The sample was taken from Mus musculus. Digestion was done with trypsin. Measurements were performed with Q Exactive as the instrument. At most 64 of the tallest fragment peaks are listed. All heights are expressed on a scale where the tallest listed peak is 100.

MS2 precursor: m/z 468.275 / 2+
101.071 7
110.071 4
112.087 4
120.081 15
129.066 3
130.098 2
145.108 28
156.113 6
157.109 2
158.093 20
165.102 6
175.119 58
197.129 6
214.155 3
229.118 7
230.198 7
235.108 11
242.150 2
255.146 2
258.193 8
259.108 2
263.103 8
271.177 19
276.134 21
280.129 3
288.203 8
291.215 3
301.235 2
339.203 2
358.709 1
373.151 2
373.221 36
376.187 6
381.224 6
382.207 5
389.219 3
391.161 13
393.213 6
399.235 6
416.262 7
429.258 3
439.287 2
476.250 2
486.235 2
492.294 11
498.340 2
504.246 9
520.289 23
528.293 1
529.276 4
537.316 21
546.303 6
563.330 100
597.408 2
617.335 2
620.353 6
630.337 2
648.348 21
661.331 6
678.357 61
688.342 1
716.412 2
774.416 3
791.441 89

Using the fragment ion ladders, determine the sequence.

Precursor: m/z 468.275; charge: 2+; neutral mass: 934.535 Da.

In the y series, reading runs from the C-terminus and begins at water plus a proton (19.018):
y1 175.119: +156.101 = R
y2 288.203: +113.084 = L/I
y 416.262: +128.059 = a gap consistent with Q, or A + G
y 563.330: +147.068 = F
y 678.357: +115.027 = D
Taking the last y ion from MH+ leaves 257.19 = L/I with the terminal +144.10

b series, N-terminal end first, starting from the mass of a proton (1.007):
b1 258.193: +257.186 = L/I with the terminal +144.10
b2 373.221: +115.028 = D
b3 520.289: +147.068 = F
b 648.348: +128.059 = a gap consistent with Q, or A + G
Delta mass, final b ion to full peptide (MH+ minus water): 269.18 = a gap consistent with L/I + R

Reading, N- to C-terminus: (itraq4)-LDF(128.059 Da)LR (unresolved stretches are given as masses). Each L may be isoleucine.

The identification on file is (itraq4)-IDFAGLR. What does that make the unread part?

The gap of 128.059 is AG, calculated 128.059.
Peptide mass: 934.536 Da (calculated).

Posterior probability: 0.95
Fragment ions: 175.119: y1+; 288.203: y2+; 416.262: y4+; 563.330: y5+; 678.357: y6+; 258.193: b1+; 373.221: b2+; 520.289: b3+; 648.348: b5+; 157.109: y1-H2O+; 158.093: y1-NH3+; 271.177: y2-NH3+; 399.235: y4-NH3+; 546.303: y5-NH3+; 661.331: y6-NH3+; 630.337: b5-H2O+; 230.198: a1+; 492.294: a3+; 620.353: a5+; 101.071: int(AG-CO); 129.066: int(AG); 235.108: int(DF-CO); 242.150: int(AGL); 263.103: int(DF); 276.134: int(FAG); 389.219: int(FAGL); 391.161: int(DFAG); 112.087: imm. R-NH3; 120.081: imm. F; 145.108: whole tag